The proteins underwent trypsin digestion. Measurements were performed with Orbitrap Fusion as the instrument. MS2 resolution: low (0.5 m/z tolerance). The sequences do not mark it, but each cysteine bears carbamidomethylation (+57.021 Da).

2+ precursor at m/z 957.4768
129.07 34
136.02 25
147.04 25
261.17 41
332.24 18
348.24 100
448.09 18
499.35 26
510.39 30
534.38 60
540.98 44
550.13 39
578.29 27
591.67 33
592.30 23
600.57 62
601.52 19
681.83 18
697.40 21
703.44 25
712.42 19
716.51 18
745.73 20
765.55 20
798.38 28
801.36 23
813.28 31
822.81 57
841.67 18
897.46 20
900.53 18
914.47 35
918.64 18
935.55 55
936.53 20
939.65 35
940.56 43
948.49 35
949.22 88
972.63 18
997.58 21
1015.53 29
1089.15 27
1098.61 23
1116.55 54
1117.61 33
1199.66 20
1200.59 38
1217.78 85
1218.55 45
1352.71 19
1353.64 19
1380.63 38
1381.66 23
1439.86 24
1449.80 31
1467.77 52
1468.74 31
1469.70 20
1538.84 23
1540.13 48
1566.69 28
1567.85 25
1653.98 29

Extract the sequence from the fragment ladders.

The neutral mass is 1912.939 Da for the 2+ precursor at m/z 957.4768.

y series, read from the C-terminus, beginning at water plus a proton (19.018):
y1 147.04: +128.02 = K/Q
y2 261.17: +114.13 = N
y3 348.24: +87.07 = S
y ion 534.38: +186.14 = maybe W, or A + D, or E + G, or S + V; order not shown
y ion 697.40: +163.02 = Y
y ion 798.38: +100.98 = T
End of the y ladder to MH+: 1115.57 = residues not identified by this step

From a start of one proton (1.007), the b ions read from the N-terminal end:
b ion 510.39: +509.38 = residues not identified by this step
b ion 712.42: +202.03 = maybe A + M, or D + S, or T + T; order not shown
b ion 914.47: +202.05 = maybe A + M, or D + S, or T + T; order not shown
b ion 1015.53: +101.06 = T
b ion 1116.55: +101.02 = T
b ion 1217.78: +101.23 = T
b ion 1380.63: +162.85 = Y
b ion 1467.77: +87.14 = S
b ion 1566.69: +98.92 = V
Mass difference, last b ion to MH+ minus H2O: 329.25 = residues not identified by this step

From these steps alone: <gap 509.38><gap 202.03><gap 202.05>TTTYSVSN(K/Q).

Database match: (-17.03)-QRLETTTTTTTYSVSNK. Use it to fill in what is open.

- (-17.03)-QRLE: calculated 509.260, observed 509.38
- TT: calculated 202.095, observed 202.03
- TT: calculated 202.095, observed 202.05
The peptide's calculated mass is 1912.938 Da.

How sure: near certain
Peak assignments:
- 147.04: y1
- 261.17: y2
- 348.24: y3
- 534.38: y5
- 697.40: y6
- 798.38: y7
- 510.39: b4
- 712.42: b6
- 914.47: b8
- 1015.53: b9
- 1116.55: b10
- 1217.78: b11
- 1380.63: b12
- 1467.77: b13
- 1566.69: b14
- 129.07: y1-H2O
- 897.46: b8-NH3
- 997.58: b9-H2O
- 1098.61: b10-H2O
- 1199.66: b11-H2O
- 1200.59: b11-NH3
- 1352.71: a12
- 1538.84: a14
- 948.49: parent-H2O^2+
- 136.02: imm. Y
- 1117.61: b10 13C
- 1381.66: b12 13C
- 1468.74: b13 13C
- 1567.85: b14 13C